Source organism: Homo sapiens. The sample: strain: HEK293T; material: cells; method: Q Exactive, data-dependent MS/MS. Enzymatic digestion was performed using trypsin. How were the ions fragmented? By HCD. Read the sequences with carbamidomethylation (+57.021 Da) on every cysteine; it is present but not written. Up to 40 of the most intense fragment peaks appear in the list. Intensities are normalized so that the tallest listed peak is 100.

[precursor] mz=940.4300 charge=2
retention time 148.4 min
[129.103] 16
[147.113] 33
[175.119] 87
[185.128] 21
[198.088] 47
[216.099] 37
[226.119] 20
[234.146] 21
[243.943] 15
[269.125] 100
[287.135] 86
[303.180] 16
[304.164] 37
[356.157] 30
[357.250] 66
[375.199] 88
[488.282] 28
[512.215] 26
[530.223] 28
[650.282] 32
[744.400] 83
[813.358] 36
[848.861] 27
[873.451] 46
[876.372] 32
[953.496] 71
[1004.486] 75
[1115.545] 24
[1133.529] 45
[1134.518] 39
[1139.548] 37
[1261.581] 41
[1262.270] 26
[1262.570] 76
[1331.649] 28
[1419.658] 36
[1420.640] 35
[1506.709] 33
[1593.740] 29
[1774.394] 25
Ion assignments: 175.119 y1, 304.164 y2, 375.199 y3, 488.282 y4, 744.400 y6, 873.451 y7, 1004.486 y8, 1133.529 y9, 1261.581 y10, 1419.658 y12, 1506.709 y13, 1593.740 y14, 216.099 b2, 287.135 b3, 876.372 b9, 198.088 b2-H2O, 269.125 b3-H2O, 356.157 b4-H2O, 530.223 b6-H2O, 185.128 internal LA
Proposed peptides:
  (carb)-ATASSSAQEMEQQLAER | very high
Modified residues: carbamylation on the N-terminus; Error: +4.1 ppm; Intensity explained: 60%; Species: Homo sapiens; Stretches of unproven order: A1-T2, S6-A7